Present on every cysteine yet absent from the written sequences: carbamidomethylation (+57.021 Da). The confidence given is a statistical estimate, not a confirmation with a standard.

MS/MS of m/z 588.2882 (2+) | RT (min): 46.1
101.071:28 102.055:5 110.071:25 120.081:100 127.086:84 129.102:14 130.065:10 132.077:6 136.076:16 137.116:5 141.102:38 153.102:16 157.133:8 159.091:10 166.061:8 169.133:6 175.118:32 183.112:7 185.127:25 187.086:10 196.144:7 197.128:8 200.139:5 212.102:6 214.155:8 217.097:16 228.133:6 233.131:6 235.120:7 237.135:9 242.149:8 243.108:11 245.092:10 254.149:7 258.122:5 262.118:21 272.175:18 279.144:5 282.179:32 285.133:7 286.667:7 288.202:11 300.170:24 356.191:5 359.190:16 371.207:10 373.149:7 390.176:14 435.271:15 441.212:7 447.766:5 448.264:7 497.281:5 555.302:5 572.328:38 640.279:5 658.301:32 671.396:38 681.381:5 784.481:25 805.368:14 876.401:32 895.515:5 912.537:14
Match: LWAFPSDSSR(+10)
How sure: secure, 99%
Modified residues: a heavy SILAC label on R10; Chemical formula: C47[13C]6H76N10[15N]4O16; Mass error: -2.4 ppm; Share of listed intensity explained: 29%; Bond coverage: 5 of 9; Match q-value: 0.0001; Neutral mass: 1174.562 Da; Order taken from the database: L1-W2, P5-D7
Peaks accounted for:
185.127 → y1
359.190 → y3
658.301 → y6
805.368 → y7
876.401 → y8
300.170 → b2
371.207 → b3
254.149 → y2-H2O
272.175 → a2
120.081 → imm(F)
159.091 → imm(W)

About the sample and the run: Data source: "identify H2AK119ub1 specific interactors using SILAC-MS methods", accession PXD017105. The sample was sourced from Homo sapiens. The sample: strain: HEK293T; material: nuclear extract pull-down; extract: mononucleosome pull-down, in-gel digest; bait: H2AK119ub1 mononucleosome and unmodified H2A mononucleosome mixed. Protease: trypsin. Data were collected with HCD fragmentation on Q Exactive.